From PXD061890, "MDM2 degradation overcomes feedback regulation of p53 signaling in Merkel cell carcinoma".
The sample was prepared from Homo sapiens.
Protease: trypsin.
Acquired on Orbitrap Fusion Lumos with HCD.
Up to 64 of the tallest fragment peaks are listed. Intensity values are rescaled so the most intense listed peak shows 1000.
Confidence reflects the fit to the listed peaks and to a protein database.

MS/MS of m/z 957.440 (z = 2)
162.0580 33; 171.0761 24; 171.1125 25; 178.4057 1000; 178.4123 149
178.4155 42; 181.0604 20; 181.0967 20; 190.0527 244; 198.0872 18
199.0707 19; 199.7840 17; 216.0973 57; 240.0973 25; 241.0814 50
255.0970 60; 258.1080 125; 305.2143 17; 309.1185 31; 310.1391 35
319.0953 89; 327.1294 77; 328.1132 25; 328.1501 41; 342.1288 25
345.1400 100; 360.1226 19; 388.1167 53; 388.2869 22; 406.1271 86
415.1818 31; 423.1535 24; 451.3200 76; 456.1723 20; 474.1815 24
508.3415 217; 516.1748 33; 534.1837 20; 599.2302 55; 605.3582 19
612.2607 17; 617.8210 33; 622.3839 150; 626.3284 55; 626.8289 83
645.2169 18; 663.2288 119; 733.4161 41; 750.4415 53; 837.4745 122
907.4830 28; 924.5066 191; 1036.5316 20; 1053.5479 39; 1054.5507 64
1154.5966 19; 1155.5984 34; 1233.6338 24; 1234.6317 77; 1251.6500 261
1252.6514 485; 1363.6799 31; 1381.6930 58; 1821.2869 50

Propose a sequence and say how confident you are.
1. (ac)-M(ox)ESQEPTESSQNGK(tmtpro) [secure]

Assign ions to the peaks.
{"451.3200": "y1", "508.3415": "y2", "622.3839": "y3", "750.4415": "y4", "837.4745": "y5", "924.5066": "y6", "1053.5479": "y7", "1154.5966": "y8", "1251.6500": "y9", "626.3284": "y9++", "190.0527": "b1", "319.0953": "b2", "406.1271": "b3", "534.1837": "b4", "663.2288": "b5", "605.3582": "y3-NH3", "733.4161": "y4-NH3", "907.4830": "y6-NH3", "1036.5316": "y7-NH3", "1233.6338": "y9-H2O", "1234.6317": "y9-NH3", "617.8210": "y9-NH3++", "255.0970": "b2-CH4SO", "342.1288": "b3-CH4SO", "388.1167": "b3-H2O", "516.1748": "b4-H2O", "599.2302": "b5-CH4SO", "645.2169": "b5-H2O", "162.0580": "a1", "198.0872": "internal SQ-H2O", "216.0973": "internal SQ", "240.0973": "internal QE-H2O", "258.1080": "internal QE", "310.1391": "internal EPT-H2O", "327.1294": "internal ESQ-H2O", "328.1501": "internal EPT", "345.1400": "internal ESQ", "415.1818": "internal PTES", "474.1815": "internal ESQE", "305.2143": "cleaved tag", "626.8289": "y9++ isotope"}

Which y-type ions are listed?
y1, y2, y3, y4, y5, y6, y7, y8 and y9.